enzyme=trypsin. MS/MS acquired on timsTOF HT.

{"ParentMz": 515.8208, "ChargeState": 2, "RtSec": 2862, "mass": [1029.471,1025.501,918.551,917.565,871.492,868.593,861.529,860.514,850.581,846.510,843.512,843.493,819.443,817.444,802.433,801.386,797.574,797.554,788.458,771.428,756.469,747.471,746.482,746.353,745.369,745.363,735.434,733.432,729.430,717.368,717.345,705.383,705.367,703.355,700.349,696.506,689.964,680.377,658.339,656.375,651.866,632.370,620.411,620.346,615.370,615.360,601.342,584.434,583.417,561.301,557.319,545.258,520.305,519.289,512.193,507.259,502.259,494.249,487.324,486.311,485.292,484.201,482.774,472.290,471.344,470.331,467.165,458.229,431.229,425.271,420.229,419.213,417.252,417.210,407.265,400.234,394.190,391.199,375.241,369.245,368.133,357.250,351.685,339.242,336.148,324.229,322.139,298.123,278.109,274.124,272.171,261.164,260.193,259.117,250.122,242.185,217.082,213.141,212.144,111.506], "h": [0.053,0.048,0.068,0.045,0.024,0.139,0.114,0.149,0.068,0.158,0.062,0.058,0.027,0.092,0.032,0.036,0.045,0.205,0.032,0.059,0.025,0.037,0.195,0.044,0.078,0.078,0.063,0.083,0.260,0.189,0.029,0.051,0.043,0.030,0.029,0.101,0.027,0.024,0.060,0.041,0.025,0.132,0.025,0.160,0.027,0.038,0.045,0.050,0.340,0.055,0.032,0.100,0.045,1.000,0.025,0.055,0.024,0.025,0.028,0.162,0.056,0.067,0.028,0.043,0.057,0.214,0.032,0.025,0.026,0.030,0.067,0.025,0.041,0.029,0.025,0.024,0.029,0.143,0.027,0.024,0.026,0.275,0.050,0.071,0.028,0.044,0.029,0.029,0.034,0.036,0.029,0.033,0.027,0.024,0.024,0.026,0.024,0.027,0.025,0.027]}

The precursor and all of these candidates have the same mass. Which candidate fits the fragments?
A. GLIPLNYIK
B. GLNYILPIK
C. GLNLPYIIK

B fits best. Matched ions (b and y): 3 for A, 8 for B and 4 for C.

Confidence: very high, 99%
Matched peaks: 242.19 [y2-H2O]; 260.19 [y2]; 357.25 [y3]; 470.33 [y4]; 561.30 [b5]; 583.42 [y5]; 656.38 [b6-H2O]; 746.48 [y6]; 771.43 [b7]; 843.49 [y7-NH3]; 860.51 [y7]